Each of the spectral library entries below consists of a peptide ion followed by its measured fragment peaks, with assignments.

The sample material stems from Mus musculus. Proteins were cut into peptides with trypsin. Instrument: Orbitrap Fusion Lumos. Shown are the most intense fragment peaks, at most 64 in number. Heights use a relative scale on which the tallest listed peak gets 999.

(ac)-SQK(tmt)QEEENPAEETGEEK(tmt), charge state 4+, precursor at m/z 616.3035
101.071 168 imm(Q)
102.055 423 a1
175.119 86
178.322 679
187.071 130
198.087 180
199.071 333
201.086 100
212.102 123
213.086 123
216.097 184
230.169 999 tag ion
240.097 499 b2-H2O
241.081 330 b2-NH3
247.196 90
258.108 208 b2
259.092 267
298.139 244 int PAE
299.180 116 b3-H2O 2+
308.186 204 b3 2+
310.103 242
313.243 132
327.129 170
330.270 214
355.123 85
358.228 95
359.212 85
370.123 78
376.274 915 y1
379.696 91
427.181 117 int PAEE
429.264 117
447.311 90
463.306 149
469.295 96
486.322 269
487.306 176 y2-H2O
505.317 682 y2
558.306 309
587.370 76 a3
588.664 78
594.355 87
594.845 121
610.305 90
634.359 239 y3
681.883 78
687.348 843
691.380 638 y4
730.390 94
743.423 184 b4
758.385 813
792.426 361 y5
859.432 109
872.466 134 b5
887.427 990
903.460 96 y6-H2O
921.469 183 y6
988.474 81
1001.505 84 b6
1016.468 493
1050.510 109 y7
1130.548 122 b7
1218.602 109 y9
1244.587 189 b8
Confidence in the match: 0.99

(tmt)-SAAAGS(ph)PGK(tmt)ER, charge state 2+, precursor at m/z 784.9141
175.119 24 y1
178.322 77
230.170 38 tag ion
304.162 10 y2
317.202 25 b1
388.239 24 b2
459.276 31 b3
530.313 27 b4
587.334 12 b5
656.356 116 b6-H3PO4
657.872 23
674.366 24
705.909 32
714.914 65
721.926 16
726.919 60
727.411 89
735.924 999 prec-H3PO4 2+
744.930 277
755.460 12
775.907 16 prec-H2O 2+
798.467 15 y5-NH3
815.493 162 y5
941.536 15 y7-H3PO4
1012.572 11 y8-H3PO4
1083.611 12 y9-H3PO4
1154.646 18 y10-H3PO4
1241.679 22
1295.688 11
1296.715 13
1298.703 11
1312.715 35
1313.714 47
1315.724 26
1316.722 28
1341.711 16
1342.713 17
1344.719 11
Confidence in the match: 0.99

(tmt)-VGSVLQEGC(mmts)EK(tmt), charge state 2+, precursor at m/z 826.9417
102.055 63 imm(E)
155.081 108
173.092 105
178.322 96
199.108 524
227.102 606
230.170 641 tag ion
241.082 86
259.092 91
280.129 90
301.244 125 a1
329.239 126 b1
356.145 348
376.276 174 y1
386.260 62 b2
455.214 90
473.292 153 b3
473.329 178
542.374 201
544.366 94 a4
572.361 154 b4
606.896 94
671.417 122
685.049 999
685.383 275
685.445 119 b5
709.456 87
711.337 174 y4
722.060 96
726.483 180
728.063 65
735.938 135
760.414 226
760.748 64
791.455 127
799.967 227
813.504 107 b6
817.936 78 prec-H2O 2+
821.106 76
840.379 118 y5
849.501 281
905.016 64
914.022 258
942.545 101 b7
948.007 69
948.507 99
950.011 87
968.438 110 y6
978.543 200
1018.557 127
1026.567 84
1027.069 978
1081.521 131 y7
1082.585 70
1083.740 62
1091.590 94
1140.117 111
1324.643 166 y10
1470.867 66
1494.749 128
1495.748 145
1497.757 73
1498.755 147
1598.925 63
Confidence in the match: 0.99